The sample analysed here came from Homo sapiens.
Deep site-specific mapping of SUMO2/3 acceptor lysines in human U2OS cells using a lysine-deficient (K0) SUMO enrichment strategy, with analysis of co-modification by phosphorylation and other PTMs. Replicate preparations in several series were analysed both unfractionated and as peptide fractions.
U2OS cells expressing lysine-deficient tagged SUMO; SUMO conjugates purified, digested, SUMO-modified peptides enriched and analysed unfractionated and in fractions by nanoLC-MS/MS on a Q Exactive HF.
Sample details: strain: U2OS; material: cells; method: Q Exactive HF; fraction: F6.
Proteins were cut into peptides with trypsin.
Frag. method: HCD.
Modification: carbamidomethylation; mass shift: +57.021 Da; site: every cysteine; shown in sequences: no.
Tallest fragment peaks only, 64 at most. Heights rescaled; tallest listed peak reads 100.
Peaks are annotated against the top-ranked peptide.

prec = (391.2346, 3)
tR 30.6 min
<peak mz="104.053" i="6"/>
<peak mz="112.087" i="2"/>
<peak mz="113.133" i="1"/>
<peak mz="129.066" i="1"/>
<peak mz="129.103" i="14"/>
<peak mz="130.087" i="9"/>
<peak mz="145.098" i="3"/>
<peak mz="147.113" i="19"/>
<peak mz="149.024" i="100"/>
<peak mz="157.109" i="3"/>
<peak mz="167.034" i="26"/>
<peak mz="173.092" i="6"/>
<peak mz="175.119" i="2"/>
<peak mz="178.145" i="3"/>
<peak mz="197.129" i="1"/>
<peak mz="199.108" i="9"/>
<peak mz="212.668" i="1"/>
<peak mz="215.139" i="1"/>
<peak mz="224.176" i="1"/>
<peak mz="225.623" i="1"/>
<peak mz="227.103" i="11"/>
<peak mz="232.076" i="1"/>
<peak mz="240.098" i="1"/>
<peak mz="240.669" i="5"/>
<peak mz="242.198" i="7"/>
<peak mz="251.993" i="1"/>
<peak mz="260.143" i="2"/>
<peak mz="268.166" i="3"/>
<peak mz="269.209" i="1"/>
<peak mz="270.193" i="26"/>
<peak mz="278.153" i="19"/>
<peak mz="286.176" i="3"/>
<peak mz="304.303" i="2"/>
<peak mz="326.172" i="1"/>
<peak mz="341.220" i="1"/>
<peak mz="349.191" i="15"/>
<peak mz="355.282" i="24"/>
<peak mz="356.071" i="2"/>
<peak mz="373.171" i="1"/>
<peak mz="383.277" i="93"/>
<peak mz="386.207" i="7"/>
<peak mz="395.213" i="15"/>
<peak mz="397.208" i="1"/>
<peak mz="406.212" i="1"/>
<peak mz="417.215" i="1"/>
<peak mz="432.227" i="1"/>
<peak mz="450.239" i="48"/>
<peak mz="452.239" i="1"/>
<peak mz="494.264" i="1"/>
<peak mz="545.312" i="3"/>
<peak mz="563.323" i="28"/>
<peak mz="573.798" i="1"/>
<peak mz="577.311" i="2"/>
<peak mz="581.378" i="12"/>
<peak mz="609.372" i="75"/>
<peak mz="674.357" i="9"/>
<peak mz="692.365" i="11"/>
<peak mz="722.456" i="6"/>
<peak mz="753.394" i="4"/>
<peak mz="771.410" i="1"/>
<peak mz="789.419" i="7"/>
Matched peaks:
147.113: y1 +K
278.153: y2 +M
349.191: y3 +A
450.239: y4 +T
225.623: y4^2
563.323: y5 +I
692.365: y6 +E
789.419: y7 +P
395.213: y7^2
270.193: b2 +RI
383.277: b3 +I
240.669: b4^2 +P
609.372: b5 +E
722.456: b6 +I
129.103: y1-18
130.087: y1-17
260.143: y2-18
432.227: y4-18
545.312: y5-18
674.357: y6-18
771.410: y7-18
386.207: y7-18^2
242.198: a2
355.282: a3
581.378: a5
145.098: TA-28 internal
173.092: TA internal
197.129: IT-18 internal
199.108: PE-28 internal
215.139: IT internal
227.103: PE internal
268.166: ITA-18 internal
286.176: ITA internal
417.215: ITAM internal
104.053: M immonium
112.087: R-17 immonium
Candidates, best first:
1. RIIPEITAMK - almost certain
Modifications: none; Theoretical neutral mass: 1170.6795 Da; Share of listed intensity explained: 76%; From protein: DNA topoisomerase 2-beta (TOP2B, Q02880); Protein positions: 1241-1250; Measured neutral mass: 1170.682 Da